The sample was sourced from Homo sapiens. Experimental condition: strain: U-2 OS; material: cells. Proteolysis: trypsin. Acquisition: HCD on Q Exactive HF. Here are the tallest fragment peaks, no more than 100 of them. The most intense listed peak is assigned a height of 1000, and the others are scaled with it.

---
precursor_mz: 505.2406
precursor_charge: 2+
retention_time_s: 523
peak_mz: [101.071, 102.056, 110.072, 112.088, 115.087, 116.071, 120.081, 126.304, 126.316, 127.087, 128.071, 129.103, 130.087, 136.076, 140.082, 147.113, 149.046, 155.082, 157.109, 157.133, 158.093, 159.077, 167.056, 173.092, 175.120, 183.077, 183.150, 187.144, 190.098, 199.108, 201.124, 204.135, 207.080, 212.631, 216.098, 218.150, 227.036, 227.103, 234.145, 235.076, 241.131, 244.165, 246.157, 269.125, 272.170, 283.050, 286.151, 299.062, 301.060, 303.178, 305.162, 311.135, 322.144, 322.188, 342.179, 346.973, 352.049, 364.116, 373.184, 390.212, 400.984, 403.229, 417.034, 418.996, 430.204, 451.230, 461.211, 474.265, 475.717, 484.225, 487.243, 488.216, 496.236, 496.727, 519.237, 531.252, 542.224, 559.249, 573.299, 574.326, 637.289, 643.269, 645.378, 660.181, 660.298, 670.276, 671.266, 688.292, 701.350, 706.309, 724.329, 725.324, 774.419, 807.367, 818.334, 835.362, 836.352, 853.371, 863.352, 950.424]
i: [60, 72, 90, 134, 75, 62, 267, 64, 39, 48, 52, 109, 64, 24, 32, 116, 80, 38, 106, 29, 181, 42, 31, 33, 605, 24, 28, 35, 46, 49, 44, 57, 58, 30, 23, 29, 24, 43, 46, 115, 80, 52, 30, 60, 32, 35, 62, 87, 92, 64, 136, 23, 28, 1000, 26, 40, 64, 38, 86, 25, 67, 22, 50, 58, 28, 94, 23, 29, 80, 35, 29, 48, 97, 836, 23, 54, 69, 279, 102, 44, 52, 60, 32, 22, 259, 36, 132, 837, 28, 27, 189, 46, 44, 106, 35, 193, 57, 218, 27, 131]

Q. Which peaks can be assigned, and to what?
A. immonium E = 102.056; immonium R-NH3 = 112.088; immonium F = 120.081; y1-H2O = 157.109; y1-NH3 = 158.093; y1 = 175.120; b2-NH3 = 269.125; b2 = 286.151; y2-NH3 = 305.162; y2 = 322.188; b3 = 373.184; b4 = 430.204; y3 = 451.230; prec-H2O²⁺ = 496.236; prec-NH3²⁺ = 496.727; a5 = 531.252; b5-NH3 = 542.224; b5 = 559.249; y5 = 637.289; a6 = 660.298; b6-H2O = 670.276; b6-NH3 = 671.266; b6 = 688.292; y6 = 724.329; a7 = 807.367; b7-NH3 = 818.334; b7 = 835.362; y7-NH3 = 836.352; y7 = 853.371

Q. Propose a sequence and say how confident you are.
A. RESGEEFR
Match confidence: 99%